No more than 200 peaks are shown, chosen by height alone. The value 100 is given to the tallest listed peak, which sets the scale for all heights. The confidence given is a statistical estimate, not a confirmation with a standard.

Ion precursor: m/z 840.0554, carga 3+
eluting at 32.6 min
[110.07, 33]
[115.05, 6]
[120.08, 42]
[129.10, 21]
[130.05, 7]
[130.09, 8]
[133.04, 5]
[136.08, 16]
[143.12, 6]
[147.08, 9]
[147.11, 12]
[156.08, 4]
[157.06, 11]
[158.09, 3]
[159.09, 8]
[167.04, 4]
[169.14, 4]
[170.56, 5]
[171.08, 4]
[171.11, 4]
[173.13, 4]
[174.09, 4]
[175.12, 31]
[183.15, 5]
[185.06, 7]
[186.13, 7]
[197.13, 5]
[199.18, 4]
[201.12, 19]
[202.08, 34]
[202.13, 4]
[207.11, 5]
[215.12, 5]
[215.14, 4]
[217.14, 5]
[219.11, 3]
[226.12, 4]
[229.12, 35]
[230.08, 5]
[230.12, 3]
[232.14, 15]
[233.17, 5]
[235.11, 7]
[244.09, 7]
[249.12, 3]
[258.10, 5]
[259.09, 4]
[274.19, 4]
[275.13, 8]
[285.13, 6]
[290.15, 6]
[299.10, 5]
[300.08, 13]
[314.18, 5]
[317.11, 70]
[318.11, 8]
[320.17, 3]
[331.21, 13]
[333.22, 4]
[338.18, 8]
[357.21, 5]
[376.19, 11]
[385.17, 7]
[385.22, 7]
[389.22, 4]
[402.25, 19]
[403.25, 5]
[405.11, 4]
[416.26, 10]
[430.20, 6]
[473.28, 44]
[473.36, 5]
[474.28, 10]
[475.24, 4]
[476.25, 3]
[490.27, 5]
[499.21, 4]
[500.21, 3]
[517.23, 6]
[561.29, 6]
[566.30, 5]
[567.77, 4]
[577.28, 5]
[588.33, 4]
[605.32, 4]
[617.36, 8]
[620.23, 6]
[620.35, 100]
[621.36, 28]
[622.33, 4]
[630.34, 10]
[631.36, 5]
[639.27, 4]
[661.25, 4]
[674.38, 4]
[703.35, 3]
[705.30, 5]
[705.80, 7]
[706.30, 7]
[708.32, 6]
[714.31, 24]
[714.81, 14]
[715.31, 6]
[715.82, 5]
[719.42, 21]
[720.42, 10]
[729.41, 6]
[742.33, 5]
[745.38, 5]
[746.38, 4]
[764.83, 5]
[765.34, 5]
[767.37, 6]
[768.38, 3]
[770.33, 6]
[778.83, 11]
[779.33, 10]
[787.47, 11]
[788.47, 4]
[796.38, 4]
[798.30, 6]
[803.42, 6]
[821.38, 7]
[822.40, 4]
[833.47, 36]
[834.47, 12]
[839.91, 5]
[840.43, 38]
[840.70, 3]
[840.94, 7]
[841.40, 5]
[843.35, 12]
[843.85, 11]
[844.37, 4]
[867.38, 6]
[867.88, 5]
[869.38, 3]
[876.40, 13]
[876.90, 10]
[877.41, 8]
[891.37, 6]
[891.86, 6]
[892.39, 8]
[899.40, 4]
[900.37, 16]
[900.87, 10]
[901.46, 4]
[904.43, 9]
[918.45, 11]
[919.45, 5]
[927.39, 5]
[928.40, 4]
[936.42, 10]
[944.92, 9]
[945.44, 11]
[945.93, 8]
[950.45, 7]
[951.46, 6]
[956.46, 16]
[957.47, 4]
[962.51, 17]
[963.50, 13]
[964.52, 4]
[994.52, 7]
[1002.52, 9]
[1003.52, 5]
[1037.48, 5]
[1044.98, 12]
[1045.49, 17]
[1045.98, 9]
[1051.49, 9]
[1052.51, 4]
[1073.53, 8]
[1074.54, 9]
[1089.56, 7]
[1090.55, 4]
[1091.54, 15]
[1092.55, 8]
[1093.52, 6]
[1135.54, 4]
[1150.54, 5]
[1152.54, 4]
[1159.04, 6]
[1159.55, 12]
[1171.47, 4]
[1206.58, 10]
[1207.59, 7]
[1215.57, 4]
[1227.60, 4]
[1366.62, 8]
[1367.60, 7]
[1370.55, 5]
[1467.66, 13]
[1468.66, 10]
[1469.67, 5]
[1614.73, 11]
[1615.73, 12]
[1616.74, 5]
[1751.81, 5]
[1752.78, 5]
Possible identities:
- SNDISIHHFTC[Carbamidomethyl]DEENVFAAVGR (99%)
PTMs: carbamidomethylation on C11; Chemical formula: C107H160N32O37S; Calculated monoisotopic mass: 2517.1343 Da; Intensity explained: 62%; Cleavages seen: 20 of 21; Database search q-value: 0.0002; Source protein: WD repeat-containing protein 41 (WDR41, Q9HAD4); Residues: 281-302; Neutral mass: 2517.144 Da; Residues the ladder does not order: S1-N2
What each peak is: imm(H) 110.07 | imm(F) 120.08 | imm(C(cam)) 133.04 | AV-CO internal 143.12 | y1-NH3 158.09 | AV internal 171.11 | IS-CO internal 173.13 | a2 174.09 | y1 175.12 | b2-NH3 185.06 | IS internal 201.12 | b2 202.08 | IS internal iso1 202.13 | y2-NH3 215.12 | FA internal 219.11 | DI internal 229.12 | ND internal 230.08 | DI internal iso1 230.12 | y2 232.14 | EN internal 244.09 | FT internal 249.12 | EE internal 259.09 | HH internal 275.13 | HF internal 285.13 | FAA internal 290.15 | b3-H2O 299.10 | b3-NH3 300.08 | y3-NH3 314.18 | b3 317.11 | b3 iso1 318.11 | SIH-H2O internal 320.17 | y3 331.21 | SIH internal 338.18 | y4-NH3 385.22 | VFAA internal 389.22 | y4 402.25 | C[Carbamidomethyl]DE internal 405.11 | b4 430.20 | y5 473.28 | y5 iso1 474.28 | SIHH internal 475.24 | b5-H2O 499.21 | b5 517.23 | b10-H2O++ 567.77 | y6 620.35 | y6 iso1 621.36 | b12-H2O++ 705.30 | b12-NH3++ 705.80 | b12-NH3++ iso1 706.30 | b12++ 714.31 | y7 719.42 | y7 iso1 720.42 | b7 767.37 | b7 iso1 768.38 | b13++ 778.83 | b13++ iso1 779.33 | y8 833.47 | y8 iso1 834.47 | b14++ 843.35 | b14++ iso1 843.85 | y15-H2O++ 867.38 | y15-H2O++ iso1 867.88 | y15++ 876.40 | y15++ iso1 876.90 | y15++ iso2 877.41 | b15-H2O++ 891.37 | b15-H2O++ iso1 891.86 | b15++ 900.37 | b15++ iso1 900.87 | b8 904.43 | y16-NH3++ 936.42 | y16++ 944.92 | y9 962.51 | y18++ 1044.98 | y18++ iso1 1045.49 | y18++ iso2 1045.98 | b9 1051.49 | y10-H2O 1073.53 | y10-H2O iso1 1074.54 | y10 1091.54 | y10 iso1 1092.55 | y20-NH3++ 1150.54 | b10 1152.54 | y20++ 1159.04 | y11 1206.58 | y12 1366.62 | y13 1467.66 | y13 iso1 1468.66 | y13 iso2 1469.67 | y14 1614.73 | y14 iso1 1615.73 | y14 iso2 1616.74 | y15 1751.81

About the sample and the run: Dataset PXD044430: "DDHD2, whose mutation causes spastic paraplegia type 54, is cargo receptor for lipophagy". Species of origin: Homo sapiens. Experimental condition: strain: 293T; material: cell lysate; genotype: FLAG-DDHD2 overexpression; treatment: oleic acid; extract: anti-FLAG immunoprecipitation. Enzymatic digestion was performed using trypsin. Instrument: Orbitrap Fusion Lumos (fragmentation by HCD).